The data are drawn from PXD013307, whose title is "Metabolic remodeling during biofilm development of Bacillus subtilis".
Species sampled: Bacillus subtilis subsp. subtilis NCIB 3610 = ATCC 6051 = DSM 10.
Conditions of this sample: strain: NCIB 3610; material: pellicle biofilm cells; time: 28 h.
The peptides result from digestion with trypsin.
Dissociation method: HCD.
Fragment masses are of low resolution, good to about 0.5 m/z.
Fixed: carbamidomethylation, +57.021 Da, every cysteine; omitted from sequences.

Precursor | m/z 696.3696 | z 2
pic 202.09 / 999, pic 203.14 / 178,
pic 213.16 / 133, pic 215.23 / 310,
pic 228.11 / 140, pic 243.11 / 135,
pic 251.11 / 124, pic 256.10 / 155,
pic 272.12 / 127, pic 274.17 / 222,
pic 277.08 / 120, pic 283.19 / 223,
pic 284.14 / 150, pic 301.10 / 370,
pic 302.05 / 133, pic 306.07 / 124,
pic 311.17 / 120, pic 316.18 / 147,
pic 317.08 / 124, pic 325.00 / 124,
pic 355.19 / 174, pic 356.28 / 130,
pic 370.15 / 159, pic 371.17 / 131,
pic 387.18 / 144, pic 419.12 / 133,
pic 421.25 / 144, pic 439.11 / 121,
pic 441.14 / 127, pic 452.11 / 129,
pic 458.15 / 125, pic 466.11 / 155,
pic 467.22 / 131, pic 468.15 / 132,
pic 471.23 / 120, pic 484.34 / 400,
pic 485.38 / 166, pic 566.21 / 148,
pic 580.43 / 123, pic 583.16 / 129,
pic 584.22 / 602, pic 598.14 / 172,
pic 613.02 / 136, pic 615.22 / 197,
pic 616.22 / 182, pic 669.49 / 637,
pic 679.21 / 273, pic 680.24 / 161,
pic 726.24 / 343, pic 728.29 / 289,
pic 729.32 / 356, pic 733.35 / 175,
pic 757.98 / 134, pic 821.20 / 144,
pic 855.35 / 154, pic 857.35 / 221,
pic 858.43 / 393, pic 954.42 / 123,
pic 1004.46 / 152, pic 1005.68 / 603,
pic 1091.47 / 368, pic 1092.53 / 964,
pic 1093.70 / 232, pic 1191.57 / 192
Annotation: 274.17 = y2 +VR | 387.18 = y3 +L | 615.22 = y5 +NN | 728.29 = y6 +L | 857.35 = y7 +E | 1004.46 = y8 +F | 1091.47 = y9 +S | 202.09 = b2 +SN | 301.10 = b3 +V | 256.10 = y2-H2O | 283.19 = b3-H2O | 370.15 = b4-H2O or y3-NH3
Best candidate: SNVSFELNNLVR (confidence 99%)
Formula: C60H98N18O20
Monoisotopic mass: 1390.7205 Da
Bond coverage: 8 of 11
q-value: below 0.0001
Organism: Bacillus subtilis
Stretches of unproven order: S1-N2, V11-R12